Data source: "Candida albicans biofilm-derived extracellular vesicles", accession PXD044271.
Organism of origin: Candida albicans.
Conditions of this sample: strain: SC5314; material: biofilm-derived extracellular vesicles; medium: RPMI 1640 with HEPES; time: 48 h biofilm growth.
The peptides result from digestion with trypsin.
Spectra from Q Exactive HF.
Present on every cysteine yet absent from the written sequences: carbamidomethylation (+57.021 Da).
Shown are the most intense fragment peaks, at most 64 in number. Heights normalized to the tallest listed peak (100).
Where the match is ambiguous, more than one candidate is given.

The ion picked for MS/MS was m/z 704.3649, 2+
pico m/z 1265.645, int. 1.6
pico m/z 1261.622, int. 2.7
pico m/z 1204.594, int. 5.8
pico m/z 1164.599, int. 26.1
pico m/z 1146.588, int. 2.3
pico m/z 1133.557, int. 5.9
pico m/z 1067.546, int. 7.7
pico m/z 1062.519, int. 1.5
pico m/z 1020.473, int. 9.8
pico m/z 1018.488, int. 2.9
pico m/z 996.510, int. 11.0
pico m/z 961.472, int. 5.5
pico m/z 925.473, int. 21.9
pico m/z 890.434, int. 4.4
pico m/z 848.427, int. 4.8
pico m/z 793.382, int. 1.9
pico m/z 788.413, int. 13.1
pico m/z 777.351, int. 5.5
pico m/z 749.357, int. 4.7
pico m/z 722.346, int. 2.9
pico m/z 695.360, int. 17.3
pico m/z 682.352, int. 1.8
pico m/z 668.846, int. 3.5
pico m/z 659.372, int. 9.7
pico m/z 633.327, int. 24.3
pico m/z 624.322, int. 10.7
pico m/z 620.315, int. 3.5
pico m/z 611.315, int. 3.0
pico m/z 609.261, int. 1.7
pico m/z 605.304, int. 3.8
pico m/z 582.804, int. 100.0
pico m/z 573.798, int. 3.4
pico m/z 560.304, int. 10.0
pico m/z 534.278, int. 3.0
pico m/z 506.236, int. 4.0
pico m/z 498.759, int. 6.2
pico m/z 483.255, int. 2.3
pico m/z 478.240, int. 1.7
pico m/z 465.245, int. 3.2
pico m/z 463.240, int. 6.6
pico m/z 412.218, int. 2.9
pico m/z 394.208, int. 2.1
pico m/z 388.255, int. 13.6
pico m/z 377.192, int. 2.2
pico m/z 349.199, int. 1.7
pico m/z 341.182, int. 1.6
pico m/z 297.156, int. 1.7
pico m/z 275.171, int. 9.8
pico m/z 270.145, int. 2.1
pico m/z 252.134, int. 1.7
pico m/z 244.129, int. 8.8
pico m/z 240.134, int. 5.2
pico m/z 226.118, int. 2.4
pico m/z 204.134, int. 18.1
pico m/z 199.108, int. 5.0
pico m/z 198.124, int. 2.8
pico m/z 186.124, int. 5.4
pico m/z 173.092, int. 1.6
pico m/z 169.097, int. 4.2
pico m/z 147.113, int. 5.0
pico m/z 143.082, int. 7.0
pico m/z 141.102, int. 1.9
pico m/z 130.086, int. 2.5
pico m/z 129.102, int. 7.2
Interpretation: AATPAAHEVGDLAGK
Reliability: 0.99
Close rivals: nothing close
Molecular formula: C60H98N18O21; Theoretical neutral mass: 1406.7154 Da; Matched intensity: 92%; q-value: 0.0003; Species: Candida albicans
Interpreted peaks:
m/z 129.102: y1-H2O
m/z 130.086: y1-NH3
m/z 141.102: internal-PA-CO
m/z 143.082: b2
m/z 147.113: y1
m/z 169.097: internal-PA
m/z 173.092: internal-AT
m/z 186.124: y2-H2O
m/z 199.108: internal-TP
m/z 204.134: y2
m/z 226.118: b3-H2O
m/z 240.134: internal-PAA
m/z 244.129: b3
m/z 252.134: internal-ATP-H2O
m/z 270.145: internal-ATP
m/z 275.171: y3
m/z 341.182: b4
m/z 377.192: internal-PAAH
m/z 388.255: y4
m/z 394.208: b5-H2O
m/z 412.218: b5
m/z 463.240: y9++
m/z 465.245: b6-H2O
m/z 483.255: b6
m/z 498.759: y10++
m/z 506.236: internal-PAAHE
m/z 534.278: y11++
m/z 560.304: y6
m/z 573.798: y12-H2O++
m/z 582.804: y12++
m/z 605.304: internal-PAAHEV
m/z 620.315: b7
m/z 624.322: y13-H2O++
m/z 633.327: y13++
m/z 659.372: y7
m/z 668.846: y14++
m/z 695.360: p-H2O++
m/z 749.357: b8
m/z 788.413: y8
m/z 848.427: b9
m/z 925.473: y9
m/z 996.510: y10
m/z 1020.473: b11
m/z 1067.546: y11
m/z 1133.557: b12
m/z 1146.588: y12-H2O
m/z 1164.599: y12
m/z 1204.594: b13
m/z 1261.622: b14
m/z 1265.645: y13